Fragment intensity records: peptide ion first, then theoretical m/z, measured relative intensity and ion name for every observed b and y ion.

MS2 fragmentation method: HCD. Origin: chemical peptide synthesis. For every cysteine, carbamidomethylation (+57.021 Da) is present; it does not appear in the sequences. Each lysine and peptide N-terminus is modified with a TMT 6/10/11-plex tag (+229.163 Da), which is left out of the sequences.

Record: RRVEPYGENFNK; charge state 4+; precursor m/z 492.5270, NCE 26
739.3911 12 = b10^2+
665.8569 100 = b9^2+
637.3871 6 = y3
608.8354 24 = b8^2+
544.3141 4 = b7^2+
531.2775 12 = b11^3+
515.8034 2 = b6^2+
493.2632 18 = b10^3+
490.3187 68 = y2
444.2404 40 = b9^3+
406.2260 9 = b8^3+
385.7454 3 = b4^2+
376.2757 54 = y1
363.2119 2 = b7^3+
319.1972 8 = y3^2+
245.6630 4 = y2^2+

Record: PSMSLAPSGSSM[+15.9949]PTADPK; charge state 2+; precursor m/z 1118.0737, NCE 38
1231.6190 2 = b11
1144.5870 1 = b10
1057.5549 1 = b9
1000.5335 2 = b8
857.4930 3 = y6
816.4487 23 = b6
745.4116 17 = b5
659.3926 1 = y4
632.3275 14 = b4
588.3555 3 = y3
545.2955 6 = b3
473.3285 100 = y2
414.2550 6 = b2
376.2757 8 = y1

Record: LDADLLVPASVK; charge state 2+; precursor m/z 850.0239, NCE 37
1356.7936 3 = y11
1241.7666 4 = y10
1224.7037 1 = b10
1170.7295 2 = y9
1137.6716 1 = b9
1055.7026 9 = y8
969.5818 42 = b7
942.6185 9 = y7
870.5134 60 = b6
829.5345 19 = y6
757.4293 42 = b5
730.4661 100 = y5
644.3453 59 = b4
633.4133 4 = y4
562.3762 12 = y3
529.3184 6 = b3
475.3441 7 = y2
458.2812 28 = b2
376.2757 32 = y1
343.2543 14 = b1

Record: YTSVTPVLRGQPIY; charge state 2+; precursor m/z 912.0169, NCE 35
1431.8157 6 = b11
1430.8002 12 = y13
1329.7526 12 = y12
1303.7572 4 = b10
1242.7205 8 = y11
1143.6521 19 = y10
1090.6345 8 = b8
1042.6044 43 = y9
977.5505 28 = b7
945.5516 2 = y8
878.4821 2 = b6
846.4832 6 = y7
821.4799 23 = b13^2+
781.4293 81 = b5
764.9379 18 = b12^2+
733.3992 9 = y6
716.4115 32 = b11^2+
680.3817 62 = b4
652.3822 32 = b10^2+
623.8715 21 = b9^2+
581.3132 67 = b3
520.2766 2 = y4
494.2812 45 = b2
393.2336 100 = b1
392.2180 36 = y3
295.1652 12 = y2
182.0812 3 = y1

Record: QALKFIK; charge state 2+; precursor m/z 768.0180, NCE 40
1177.8073 50 = y6
1159.7604 38 = b6
1106.7701 22 = y5
1046.6763 66 = b5
993.6861 35 = y4
899.6078 95 = b4
636.4282 64 = y3
589.4073 29 = y6^2+
580.3838 9 = b6^2+
553.8887 9 = y5^2+
542.3500 62 = b3
523.8418 23 = b5^2+
497.3467 10 = y4^2+
489.3598 40 = y2
450.3076 12 = b4^2+
429.2659 82 = b2
376.2757 100 = y1
358.2288 96 = b1